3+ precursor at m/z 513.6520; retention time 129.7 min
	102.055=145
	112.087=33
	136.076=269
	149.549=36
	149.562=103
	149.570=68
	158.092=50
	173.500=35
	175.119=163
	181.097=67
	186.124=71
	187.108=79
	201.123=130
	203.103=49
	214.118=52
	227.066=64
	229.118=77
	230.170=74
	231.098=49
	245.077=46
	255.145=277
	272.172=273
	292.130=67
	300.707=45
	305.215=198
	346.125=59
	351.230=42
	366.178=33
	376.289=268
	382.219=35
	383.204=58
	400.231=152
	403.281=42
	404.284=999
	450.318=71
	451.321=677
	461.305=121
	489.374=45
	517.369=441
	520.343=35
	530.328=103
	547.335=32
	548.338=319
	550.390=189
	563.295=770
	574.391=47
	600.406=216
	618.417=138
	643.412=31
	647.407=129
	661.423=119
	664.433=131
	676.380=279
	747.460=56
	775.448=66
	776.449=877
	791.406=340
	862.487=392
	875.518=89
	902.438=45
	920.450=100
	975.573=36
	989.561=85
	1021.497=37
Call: [+304.2071]-VGSLDVNVK[+304.2071] (99%)
Calculated mass: 1537.9325 Da
Explained intensity: 46%
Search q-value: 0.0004
Protein match: AHNAK nucleoprotein (Ahnak, E9Q616)
Protein's organism: Mus musculus
Order not fixed by the main ion series: none
Ions assigned:
	102.055=145 n/a
	112.087=33 n/a
	136.076=269 n/a
	149.549=36 n/a
	149.562=103 n/a
	149.570=68 n/a
	158.092=50 n/a
	173.500=35 n/a
	175.119=163 n/a
	181.097=67 n/a
	186.124=71 internal-VN-CO
	187.108=79 n/a
	201.123=130 internal-SL
	203.103=49 n/a
	214.118=52 internal-VN
	227.066=64 n/a
	229.118=77 internal-LD
	230.170=74 n/a
	231.098=49 n/a
	245.077=46 n/a
	255.145=277 n/a
	272.172=273 n/a
	292.130=67 n/a
	300.707=45 n/a
	305.215=198 whole tag
	346.125=59 n/a
	351.230=42 n/a
	366.178=33 n/a
	376.289=268 a1
	382.219=35 n/a
	383.204=58 n/a
	400.231=152 n/a
	403.281=42 n/a
	404.284=999 b1
	450.318=71 n/a
	451.321=677 y1
	461.305=121 b2
	489.374=45 n/a
	517.369=441 n/a
	520.343=35 a3
	530.328=103 b3-H2O
	547.335=32 n/a
	548.338=319 b3
	550.390=189 y2
	563.295=770 n/a
	574.391=47 n/a
	600.406=216 n/a
	618.417=138 n/a
	643.412=31 b4-H2O
	647.407=129 y3-NH3
	661.423=119 b4
	664.433=131 y3
	676.380=279 n/a
	747.460=56 n/a
	775.448=66 n/a
	776.449=877 b5
	791.406=340 n/a
	862.487=392 n/a
	875.518=89 b6
	902.438=45 n/a
	920.450=100 n/a
	975.573=36 n/a
	989.561=85 b7
	1021.497=37 n/a

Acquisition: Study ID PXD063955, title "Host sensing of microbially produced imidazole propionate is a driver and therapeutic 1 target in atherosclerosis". The material is from Mus musculus. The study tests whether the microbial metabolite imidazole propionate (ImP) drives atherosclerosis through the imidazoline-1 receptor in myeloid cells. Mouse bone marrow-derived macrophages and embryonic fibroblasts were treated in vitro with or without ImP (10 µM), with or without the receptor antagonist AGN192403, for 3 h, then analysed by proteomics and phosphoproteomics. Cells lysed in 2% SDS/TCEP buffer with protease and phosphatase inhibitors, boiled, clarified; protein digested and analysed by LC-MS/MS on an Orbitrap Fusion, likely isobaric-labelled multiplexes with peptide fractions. Peptides were generated by digestion with trypsin. The spectra come from Orbitrap Fusion, and fragmentation was by HCD.